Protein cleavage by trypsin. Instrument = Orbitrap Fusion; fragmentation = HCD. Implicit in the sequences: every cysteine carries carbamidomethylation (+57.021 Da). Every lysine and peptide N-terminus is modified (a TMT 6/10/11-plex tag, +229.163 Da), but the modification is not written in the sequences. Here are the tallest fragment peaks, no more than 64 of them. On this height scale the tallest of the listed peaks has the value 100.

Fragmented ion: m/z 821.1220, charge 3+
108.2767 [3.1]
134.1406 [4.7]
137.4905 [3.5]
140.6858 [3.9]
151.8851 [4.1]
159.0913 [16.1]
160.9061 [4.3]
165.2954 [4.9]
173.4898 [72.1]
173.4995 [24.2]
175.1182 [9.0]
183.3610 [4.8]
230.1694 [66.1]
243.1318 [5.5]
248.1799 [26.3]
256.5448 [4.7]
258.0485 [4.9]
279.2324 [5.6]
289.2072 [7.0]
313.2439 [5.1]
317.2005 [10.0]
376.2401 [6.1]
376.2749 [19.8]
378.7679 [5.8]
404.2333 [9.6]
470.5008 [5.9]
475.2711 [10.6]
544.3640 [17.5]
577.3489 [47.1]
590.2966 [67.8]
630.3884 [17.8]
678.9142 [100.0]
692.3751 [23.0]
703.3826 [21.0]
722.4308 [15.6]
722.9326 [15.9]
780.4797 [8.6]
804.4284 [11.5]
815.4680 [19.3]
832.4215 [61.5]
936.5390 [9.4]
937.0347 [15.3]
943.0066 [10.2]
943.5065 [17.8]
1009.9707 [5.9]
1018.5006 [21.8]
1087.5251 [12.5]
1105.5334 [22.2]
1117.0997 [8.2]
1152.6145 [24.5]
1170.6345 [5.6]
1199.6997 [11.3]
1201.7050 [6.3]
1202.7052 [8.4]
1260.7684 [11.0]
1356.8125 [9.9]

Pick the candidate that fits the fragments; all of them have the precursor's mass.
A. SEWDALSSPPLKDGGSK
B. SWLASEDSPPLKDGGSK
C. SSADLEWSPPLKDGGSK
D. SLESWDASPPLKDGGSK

Which one? C, SSADLEWSPPLKDGGSK. Matched fragment ions of the b and y series: 11 for A, 11 for B, 18 for C and 12 for D.

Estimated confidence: 99%
Marked peaks: 159.0913 imm. W; 230.1694 tag ion; 243.1318 int LE; 289.2072 a1; 317.2005 b1; 376.2401 a2; 376.2749 y1; 404.2333 b2; 475.2711 b3; 577.3489 y4; 590.2966 b4; 630.3884 y8²⁺; 678.9142 y9²⁺; 692.3751 y5; 703.3826 b5; 722.4308 y10²⁺; 722.9326 y10²⁺ iso1; 780.4797 int PPLKD; 804.4284 a6; 815.4680 y11²⁺; 832.4215 b6; 936.5390 y13²⁺; 937.0347 y13²⁺ iso1; 943.0066 b13²⁺; 943.5065 b13²⁺ iso1; 1018.5006 b7; 1087.5251 b8-H2O; 1105.5334 b8; 1356.8125 y9